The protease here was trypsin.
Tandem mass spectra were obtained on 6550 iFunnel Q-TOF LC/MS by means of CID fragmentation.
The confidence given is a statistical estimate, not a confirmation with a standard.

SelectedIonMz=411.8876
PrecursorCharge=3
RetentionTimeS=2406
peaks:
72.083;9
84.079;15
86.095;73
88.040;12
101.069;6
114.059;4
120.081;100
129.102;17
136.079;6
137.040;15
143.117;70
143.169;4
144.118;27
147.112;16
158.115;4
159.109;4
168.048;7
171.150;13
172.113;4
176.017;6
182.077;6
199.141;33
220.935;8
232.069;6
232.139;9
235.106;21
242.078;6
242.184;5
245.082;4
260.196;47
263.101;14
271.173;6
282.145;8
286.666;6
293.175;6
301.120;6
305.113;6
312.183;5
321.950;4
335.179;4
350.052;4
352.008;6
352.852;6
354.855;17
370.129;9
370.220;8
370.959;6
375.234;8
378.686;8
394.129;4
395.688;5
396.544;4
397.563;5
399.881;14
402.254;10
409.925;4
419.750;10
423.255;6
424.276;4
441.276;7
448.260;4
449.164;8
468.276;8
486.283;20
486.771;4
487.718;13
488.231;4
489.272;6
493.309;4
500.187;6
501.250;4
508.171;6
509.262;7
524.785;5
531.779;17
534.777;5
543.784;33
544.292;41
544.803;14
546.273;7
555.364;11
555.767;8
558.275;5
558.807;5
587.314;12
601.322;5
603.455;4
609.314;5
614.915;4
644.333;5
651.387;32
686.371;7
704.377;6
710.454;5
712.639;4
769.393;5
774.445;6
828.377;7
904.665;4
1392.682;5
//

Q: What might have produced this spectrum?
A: FDDEIKPELK
Est. probability: 90%

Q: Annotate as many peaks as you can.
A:
| m/z | ion |
|---|---|
| 84.08 | immonium K-NH3 |
| 86.10 | immonium L/I |
| 120.08 | immonium F |
| 129.10 | y_1-H2O |
| 147.11 | y_1 |
| 235.11 | a_2 |
| 242.18 | y_2-H2O |
| 260.20 | y_2 |
| 263.10 | b_2 |
| 419.75 | y_7-H2O++ |
| 468.28 | y_4-H2O |
| 486.28 | y_4 |
| 487.72 | b_8++ |
| 534.78 | y_9-H2O++ |
| 543.78 | y_9++ |
| 828.38 | b_7-NH3 |